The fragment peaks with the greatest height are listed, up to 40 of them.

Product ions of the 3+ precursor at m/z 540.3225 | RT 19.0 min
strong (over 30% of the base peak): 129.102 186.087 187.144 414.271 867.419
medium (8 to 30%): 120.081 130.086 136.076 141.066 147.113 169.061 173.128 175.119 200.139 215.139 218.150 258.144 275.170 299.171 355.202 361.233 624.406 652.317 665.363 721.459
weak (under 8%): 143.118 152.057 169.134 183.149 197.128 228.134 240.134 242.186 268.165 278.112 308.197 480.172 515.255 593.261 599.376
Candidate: ANILKDKDPPIPVAK
Reliability: 0.99
Precursor mass error: +0.2 ppm; Explained intensity: 45%; Bonds covered: 7 of 14; From protein: Protein disulfide-isomerase A4 (PDIA4, P13667); Measured neutral mass: 1617.946 Da
Fragment annotation: {"129.102": "y1-H2O", "130.086": "y1-NH3", "147.113": "y1", "169.061": "b2-NH3", "186.087": "b2", "200.139": "y2-H2O", "218.150": "y2", "268.165": "int PVA", "299.171": "b3", "308.197": "int PPI", "361.233": "y7 2+", "414.271": "y4", "624.406": "y6", "721.459": "y7"}

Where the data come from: Sample: Homo sapiens. Fragmented by HCD.